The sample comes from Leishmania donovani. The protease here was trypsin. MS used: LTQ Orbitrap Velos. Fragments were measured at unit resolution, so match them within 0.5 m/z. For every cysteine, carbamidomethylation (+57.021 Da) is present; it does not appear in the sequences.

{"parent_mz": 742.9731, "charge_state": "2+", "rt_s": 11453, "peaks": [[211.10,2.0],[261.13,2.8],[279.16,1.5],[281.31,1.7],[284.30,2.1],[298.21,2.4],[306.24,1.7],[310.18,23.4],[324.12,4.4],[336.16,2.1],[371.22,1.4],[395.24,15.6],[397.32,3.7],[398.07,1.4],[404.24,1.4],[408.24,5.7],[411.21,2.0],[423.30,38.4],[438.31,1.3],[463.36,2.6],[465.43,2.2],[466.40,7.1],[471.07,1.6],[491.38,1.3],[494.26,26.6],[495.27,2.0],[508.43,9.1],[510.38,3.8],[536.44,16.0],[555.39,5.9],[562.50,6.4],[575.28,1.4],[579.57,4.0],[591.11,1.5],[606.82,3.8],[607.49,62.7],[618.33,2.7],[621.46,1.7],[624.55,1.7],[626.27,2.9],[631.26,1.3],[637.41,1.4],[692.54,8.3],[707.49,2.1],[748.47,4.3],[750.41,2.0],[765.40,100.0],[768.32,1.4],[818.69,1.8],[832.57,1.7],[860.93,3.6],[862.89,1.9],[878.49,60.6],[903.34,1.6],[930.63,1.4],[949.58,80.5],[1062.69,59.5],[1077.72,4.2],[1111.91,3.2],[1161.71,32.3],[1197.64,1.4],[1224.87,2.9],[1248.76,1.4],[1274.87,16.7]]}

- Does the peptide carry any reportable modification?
  The answer is no.

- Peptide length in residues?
  Number of residues: 13.

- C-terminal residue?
  Lysine [K].

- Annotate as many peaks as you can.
  211.10 -> b2, 261.13 -> y2, 324.12 -> b3, 395.24 -> a4, 408.24 -> y3, 423.30 -> b4, 508.43 -> a5, 536.44 -> b5, 555.39 -> y4, 607.49 -> b6, 692.54 -> a7, 748.47 -> y6-17, 765.40 -> y6, 878.49 -> y7, 930.63 -> b9, 949.58 -> y8, 1062.69 -> y9, 1077.72 -> b10, 1161.71 -> y10, 1224.87 -> b11, 1274.87 -> y11

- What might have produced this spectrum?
  IPIVLALPIFFNK
P(correct): 0.99
Next best: none